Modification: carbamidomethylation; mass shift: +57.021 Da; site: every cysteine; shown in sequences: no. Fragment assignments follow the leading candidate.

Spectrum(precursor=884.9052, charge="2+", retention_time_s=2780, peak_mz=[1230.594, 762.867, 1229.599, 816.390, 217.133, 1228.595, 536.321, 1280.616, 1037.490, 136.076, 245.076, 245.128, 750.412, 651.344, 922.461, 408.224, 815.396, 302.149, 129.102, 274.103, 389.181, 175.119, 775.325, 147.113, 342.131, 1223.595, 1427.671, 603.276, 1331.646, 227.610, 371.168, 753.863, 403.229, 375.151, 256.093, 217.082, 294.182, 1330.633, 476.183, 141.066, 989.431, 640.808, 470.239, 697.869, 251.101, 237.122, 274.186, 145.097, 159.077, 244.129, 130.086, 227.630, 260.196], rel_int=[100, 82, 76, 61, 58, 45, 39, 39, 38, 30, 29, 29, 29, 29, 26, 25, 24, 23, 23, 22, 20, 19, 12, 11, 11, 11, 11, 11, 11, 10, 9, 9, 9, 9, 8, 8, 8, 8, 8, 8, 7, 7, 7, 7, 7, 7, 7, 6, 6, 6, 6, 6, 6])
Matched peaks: y1 +K (147.11); y2 +F (294.18); y3 +N (408.22); y4 +K (536.32); y5 +N[+0.9840] (651.34); y6 +V (750.41); y8 +GD (922.46); y9 +D (1037.49); y11 +SV (1223.60); y12 +G (1280.62); y12 2+ (640.81); y13 +F (1427.67); y14 2+ +P (762.87); b2 +DE (245.08); b3 +P (342.13); y1-H2O (129.10); y1-NH3 (130.09); y14-H2O 2+ (753.86); a2 (217.08); int. GSV (244.13); int. PFG (302.15); int. PFGS (389.18); int. PFGSVD (603.28)
Top hit: DEPFGSVDGDVN[+0.9840]KNFK, 99%
Mods: deamidation on N12; Elemental formula: C77H113N19O29; Matched intensity: 45%; Backbone bonds with an ion: 12 of 15

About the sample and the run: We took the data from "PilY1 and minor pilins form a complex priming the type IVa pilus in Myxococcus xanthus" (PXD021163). This one is from Myxococcus xanthus DK 1622. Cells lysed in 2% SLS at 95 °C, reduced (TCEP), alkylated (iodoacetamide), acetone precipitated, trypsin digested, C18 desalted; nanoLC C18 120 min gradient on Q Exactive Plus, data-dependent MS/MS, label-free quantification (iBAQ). Sample details: strain: DK1622 derivative. The digest was prepared with trypsin.